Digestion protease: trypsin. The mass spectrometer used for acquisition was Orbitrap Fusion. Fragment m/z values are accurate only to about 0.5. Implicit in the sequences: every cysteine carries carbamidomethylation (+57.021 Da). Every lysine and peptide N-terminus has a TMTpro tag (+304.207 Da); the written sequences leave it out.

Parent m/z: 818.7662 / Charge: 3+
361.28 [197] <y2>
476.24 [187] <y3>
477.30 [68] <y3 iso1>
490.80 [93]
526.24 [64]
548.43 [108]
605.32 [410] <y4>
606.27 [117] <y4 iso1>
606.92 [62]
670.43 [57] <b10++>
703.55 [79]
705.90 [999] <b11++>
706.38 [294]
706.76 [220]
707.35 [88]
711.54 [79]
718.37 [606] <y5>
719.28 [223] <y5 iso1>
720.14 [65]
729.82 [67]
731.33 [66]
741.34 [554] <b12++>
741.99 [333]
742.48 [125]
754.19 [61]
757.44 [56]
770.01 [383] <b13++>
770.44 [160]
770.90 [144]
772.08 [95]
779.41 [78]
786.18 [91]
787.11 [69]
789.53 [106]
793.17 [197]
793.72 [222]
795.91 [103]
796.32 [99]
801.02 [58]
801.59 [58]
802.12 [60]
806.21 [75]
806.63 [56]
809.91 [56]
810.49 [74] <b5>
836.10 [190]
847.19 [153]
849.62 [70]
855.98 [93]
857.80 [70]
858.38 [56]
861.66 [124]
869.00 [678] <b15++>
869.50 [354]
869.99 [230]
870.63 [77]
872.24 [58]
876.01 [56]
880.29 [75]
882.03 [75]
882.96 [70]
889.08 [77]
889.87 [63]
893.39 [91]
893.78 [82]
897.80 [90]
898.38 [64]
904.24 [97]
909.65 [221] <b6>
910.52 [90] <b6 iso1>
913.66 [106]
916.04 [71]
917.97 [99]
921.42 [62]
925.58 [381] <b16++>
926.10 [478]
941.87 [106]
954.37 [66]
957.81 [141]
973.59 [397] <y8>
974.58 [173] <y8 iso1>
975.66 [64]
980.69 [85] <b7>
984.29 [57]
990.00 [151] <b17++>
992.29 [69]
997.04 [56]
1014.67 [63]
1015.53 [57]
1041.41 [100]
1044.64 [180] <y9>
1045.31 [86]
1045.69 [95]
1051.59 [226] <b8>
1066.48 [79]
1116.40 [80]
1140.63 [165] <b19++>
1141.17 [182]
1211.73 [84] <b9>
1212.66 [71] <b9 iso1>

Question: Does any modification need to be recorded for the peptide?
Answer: No, nothing to report.

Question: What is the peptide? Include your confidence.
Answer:
1) ALASYVAACQAAGVVIEDWR (prob. 99%)

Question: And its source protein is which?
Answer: VWFD domain-containing protein (F7GIC0), residues 791 to 810.

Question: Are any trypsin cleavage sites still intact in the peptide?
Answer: No.

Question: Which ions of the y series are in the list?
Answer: y2, y3, y4, y5, y8 and y9.

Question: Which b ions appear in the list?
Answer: b5, b6, b7, b8, b9, b10, b11, b12, b13, b15, b16, b17 and b19.